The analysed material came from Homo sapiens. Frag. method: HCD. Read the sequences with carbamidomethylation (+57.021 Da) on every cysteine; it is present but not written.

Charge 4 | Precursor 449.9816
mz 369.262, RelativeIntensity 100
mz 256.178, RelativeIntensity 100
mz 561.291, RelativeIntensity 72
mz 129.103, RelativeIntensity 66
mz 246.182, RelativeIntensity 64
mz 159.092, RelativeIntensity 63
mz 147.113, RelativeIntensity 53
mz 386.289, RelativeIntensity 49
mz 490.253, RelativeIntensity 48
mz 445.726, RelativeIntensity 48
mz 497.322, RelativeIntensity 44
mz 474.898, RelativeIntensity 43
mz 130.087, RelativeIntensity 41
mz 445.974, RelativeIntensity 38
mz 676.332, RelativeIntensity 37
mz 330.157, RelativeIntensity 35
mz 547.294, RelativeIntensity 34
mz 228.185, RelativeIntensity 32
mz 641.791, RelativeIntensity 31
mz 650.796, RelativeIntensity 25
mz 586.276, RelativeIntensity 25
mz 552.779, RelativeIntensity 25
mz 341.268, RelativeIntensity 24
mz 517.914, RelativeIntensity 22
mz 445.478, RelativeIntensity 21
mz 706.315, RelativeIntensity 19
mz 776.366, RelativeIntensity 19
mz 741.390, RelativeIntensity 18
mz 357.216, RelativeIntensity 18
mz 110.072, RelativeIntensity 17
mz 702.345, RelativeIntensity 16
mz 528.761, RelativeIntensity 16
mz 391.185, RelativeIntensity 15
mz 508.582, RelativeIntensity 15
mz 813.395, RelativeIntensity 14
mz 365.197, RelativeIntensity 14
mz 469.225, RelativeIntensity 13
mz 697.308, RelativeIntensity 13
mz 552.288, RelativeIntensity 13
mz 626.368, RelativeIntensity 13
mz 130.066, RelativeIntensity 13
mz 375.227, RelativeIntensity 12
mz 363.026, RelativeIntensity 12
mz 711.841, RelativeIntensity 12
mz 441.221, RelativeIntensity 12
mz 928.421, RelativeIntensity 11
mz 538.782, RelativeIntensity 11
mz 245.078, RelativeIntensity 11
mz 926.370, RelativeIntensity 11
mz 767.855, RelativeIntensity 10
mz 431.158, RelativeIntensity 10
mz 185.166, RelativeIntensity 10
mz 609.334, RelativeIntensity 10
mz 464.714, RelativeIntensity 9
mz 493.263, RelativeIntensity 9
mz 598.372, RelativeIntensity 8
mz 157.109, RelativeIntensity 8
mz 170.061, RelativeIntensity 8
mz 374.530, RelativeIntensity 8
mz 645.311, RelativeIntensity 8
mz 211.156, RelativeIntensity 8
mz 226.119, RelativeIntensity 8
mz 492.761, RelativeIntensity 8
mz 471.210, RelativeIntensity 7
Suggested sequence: RVLQEDKDHWDEVK [0.99]
Formula: C78H121N23O26
Monoisotopic mass: 1795.8853 Da
Bonds covered: 12 of 13
From protein: MAP kinase-activated protein kinase 3 (MAPKAPK3, Q16644)
Organism: Homo sapiens
Precursor neutral mass: 1795.897 Da
Residues the ladder does not order: R1-V2
Annotated peaks:
mz 369.262, RelativeIntensity 100, label b3
mz 256.178, RelativeIntensity 100, label b2
mz 561.291, RelativeIntensity 72, label b9²⁺
mz 129.103, RelativeIntensity 66, label y1-H2O
mz 246.182, RelativeIntensity 64, label y2
mz 159.092, RelativeIntensity 63, label immonium W
mz 147.113, RelativeIntensity 53, label y1
mz 386.289, RelativeIntensity 49, label ?
mz 490.253, RelativeIntensity 48, label y4
mz 445.726, RelativeIntensity 48, label parent-NH3⁴⁺
mz 497.322, RelativeIntensity 44, label b4
mz 474.898, RelativeIntensity 43, label b11³⁺
mz 130.087, RelativeIntensity 41, label y1-NH3
mz 445.974, RelativeIntensity 38, label parent-NH3⁴⁺ isotope
mz 676.332, RelativeIntensity 37, label y5
mz 330.157, RelativeIntensity 35, label y5-NH3²⁺
mz 547.294, RelativeIntensity 34, label ?
mz 228.185, RelativeIntensity 32, label a2
mz 641.791, RelativeIntensity 31, label y10-H2O²⁺
mz 650.796, RelativeIntensity 25, label y10²⁺
mz 586.276, RelativeIntensity 25, label y9²⁺
mz 552.779, RelativeIntensity 25, label b9-NH3²⁺
mz 341.268, RelativeIntensity 24, label a3
mz 517.914, RelativeIntensity 22, label b12³⁺
mz 445.478, RelativeIntensity 21, label parent-H2O⁴⁺
mz 706.315, RelativeIntensity 19, label y11-NH3²⁺
mz 776.366, RelativeIntensity 19, label b12²⁺
mz 741.390, RelativeIntensity 18, label b6
mz 357.216, RelativeIntensity 18, label y3-H2O
mz 110.072, RelativeIntensity 17, label immonium H
mz 702.345, RelativeIntensity 16, label ?
mz 528.761, RelativeIntensity 16, label y8²⁺
mz 391.185, RelativeIntensity 15, label y9³⁺
mz 508.582, RelativeIntensity 15, label ?
mz 813.395, RelativeIntensity 14, label y6
mz 365.197, RelativeIntensity 14, label ?
mz 469.225, RelativeIntensity 13, label ?
mz 697.308, RelativeIntensity 13, label ?
mz 552.288, RelativeIntensity 13, label b9-H2O²⁺
mz 626.368, RelativeIntensity 13, label b5
mz 130.066, RelativeIntensity 13, label ?
mz 375.227, RelativeIntensity 12, label y3
mz 363.026, RelativeIntensity 12, label ?
mz 711.841, RelativeIntensity 12, label b11²⁺
mz 441.221, RelativeIntensity 12, label ?
mz 928.421, RelativeIntensity 11, label y7
mz 538.782, RelativeIntensity 11, label ?
mz 245.078, RelativeIntensity 11, label int(ED)
mz 926.370, RelativeIntensity 11, label ?
mz 767.855, RelativeIntensity 10, label b12-NH3²⁺
mz 431.158, RelativeIntensity 10, label int(WDE)
mz 185.166, RelativeIntensity 10, label ?
mz 609.334, RelativeIntensity 10, label b5-NH3
mz 464.714, RelativeIntensity 9, label y7²⁺
mz 493.263, RelativeIntensity 9, label b8²⁺ isotope
mz 598.372, RelativeIntensity 8, label a5
mz 157.109, RelativeIntensity 8, label ?
mz 170.061, RelativeIntensity 8, label ?
mz 374.530, RelativeIntensity 8, label b9³⁺
mz 645.311, RelativeIntensity 8, label ?
mz 211.156, RelativeIntensity 8, label ?
mz 226.119, RelativeIntensity 8, label ?
mz 492.761, RelativeIntensity 8, label b8²⁺
mz 471.210, RelativeIntensity 7, label ?